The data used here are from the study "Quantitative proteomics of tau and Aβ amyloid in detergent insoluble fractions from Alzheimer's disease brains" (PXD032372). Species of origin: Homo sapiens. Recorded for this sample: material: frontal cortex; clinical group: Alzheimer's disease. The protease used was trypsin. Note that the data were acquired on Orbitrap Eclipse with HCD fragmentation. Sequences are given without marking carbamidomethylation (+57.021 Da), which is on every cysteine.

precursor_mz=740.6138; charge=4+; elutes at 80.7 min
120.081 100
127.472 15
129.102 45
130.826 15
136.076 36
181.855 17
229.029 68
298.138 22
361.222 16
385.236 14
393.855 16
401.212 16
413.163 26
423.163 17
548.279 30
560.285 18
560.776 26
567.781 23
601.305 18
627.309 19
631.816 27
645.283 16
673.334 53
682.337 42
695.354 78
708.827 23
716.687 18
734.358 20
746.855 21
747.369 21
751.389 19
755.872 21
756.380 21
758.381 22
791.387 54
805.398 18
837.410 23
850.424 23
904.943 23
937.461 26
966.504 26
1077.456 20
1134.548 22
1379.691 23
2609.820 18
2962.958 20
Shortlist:
  RPSGSQHSPSLQTFAPEADGTIFFPER (highly likely)
Modifications: none | Calculated monoisotopic mass: 2958.4260 Da | Mass error: +0.0 ppm | Share of listed intensity explained: 53% | Cleavages seen: 11 of 26 | From protein: Rho GTPase-activating protein 39 (ARHGAP39, Q9C0H5) | Residues: 244-270 | Species: Homo sapiens | Measured neutral mass: 2958.426 Da | Residues whose order the peaks leave open: R1-S8, P9-L11, E17-D19, G20-I22, P25-R27
Peak annotations:
120.081 100 immonium F
127.472 15 none
129.102 45 none
130.826 15 none
136.076 36 none
181.855 17 none
229.029 68 none
298.138 22 int(APE)
361.222 16 none
385.236 14 none
393.855 16 none
401.212 16 y(3)
413.163 26 int(PEAD)
423.163 17 none
548.279 30 y(4)
560.285 18 b(16)³⁺
560.776 26 none
567.781 23 b(11)²⁺
601.305 18 none
627.309 19 none
631.816 27 b(12)²⁺
645.283 16 none
673.334 53 b(13)-H2O²⁺
682.337 42 b(13)²⁺
695.354 78 y(5)
708.827 23 none
716.687 18 none
734.358 20 none
746.855 21 b(14)-H2O²⁺
747.369 21 b(14)-NH3²⁺
751.389 19 none
755.872 21 b(14)²⁺
756.380 21 b(14)²⁺ M+1
758.381 22 none
791.387 54 b(15)²⁺
805.398 18 none
837.410 23 b(8)
850.424 23 none
904.943 23 y(16)-NH3²⁺
937.461 26 none
966.504 26 y(8)
1077.456 20 none
1134.548 22 b(11)
1379.691 23 none
2609.820 18 none
2962.958 20 none